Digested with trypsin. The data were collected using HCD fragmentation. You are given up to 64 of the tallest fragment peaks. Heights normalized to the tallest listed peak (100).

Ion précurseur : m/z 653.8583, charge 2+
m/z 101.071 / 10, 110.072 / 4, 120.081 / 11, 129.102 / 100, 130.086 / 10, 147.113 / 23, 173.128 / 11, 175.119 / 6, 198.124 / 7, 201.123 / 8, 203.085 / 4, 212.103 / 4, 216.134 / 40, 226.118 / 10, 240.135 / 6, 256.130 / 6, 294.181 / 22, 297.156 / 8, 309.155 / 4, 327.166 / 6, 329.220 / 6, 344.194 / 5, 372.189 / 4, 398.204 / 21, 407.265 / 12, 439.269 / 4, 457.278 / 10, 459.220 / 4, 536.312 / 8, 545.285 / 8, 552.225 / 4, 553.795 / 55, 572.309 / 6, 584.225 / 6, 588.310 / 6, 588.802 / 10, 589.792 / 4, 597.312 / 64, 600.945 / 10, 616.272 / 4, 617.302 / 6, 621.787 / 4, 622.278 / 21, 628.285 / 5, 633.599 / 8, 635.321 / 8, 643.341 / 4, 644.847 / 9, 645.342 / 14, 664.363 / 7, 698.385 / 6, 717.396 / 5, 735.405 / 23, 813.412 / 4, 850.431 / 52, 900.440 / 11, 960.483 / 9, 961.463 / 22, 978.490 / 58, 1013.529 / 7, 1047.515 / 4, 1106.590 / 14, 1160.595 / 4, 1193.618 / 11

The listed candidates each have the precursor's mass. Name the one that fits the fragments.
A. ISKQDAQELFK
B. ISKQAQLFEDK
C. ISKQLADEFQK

The answer is A. Matched b and y ions stand at 20 for A, 11 for B and 11 for C.

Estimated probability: 99%
Peak identities: y1 at 147.113; y2 at 294.181; y3 at 407.265; y4 at 536.312; y5 at 664.363; y6 at 735.405; y7 at 850.431; y8 at 978.490; y9 at 1106.590; y9++ at 553.795; y10 at 1193.618; y10++ at 597.312; b2 at 201.123; b3 at 329.220; b4 at 457.278; b5 at 572.309; b6 at 643.341; b8 at 900.440; b9 at 1013.529; b10 at 1160.595; y1-H2O at 129.102; y1-NH3 at 130.086; y6-H2O at 717.396; y8-H2O at 960.483; y8-NH3 at 961.463; y9-NH3++ at 545.285; y10-H2O++ at 588.310; y10-NH3++ at 588.802; b4-H2O at 439.269; a2 at 173.128; precursor-H2O++ at 644.847; precursor-NH3++ at 645.342; internal SK-H2O at 198.124; internal SK at 216.134; internal SKQ at 344.194; internal KQD at 372.189; internal SKQD at 459.220; imm(Q) at 101.071; imm(F) at 120.081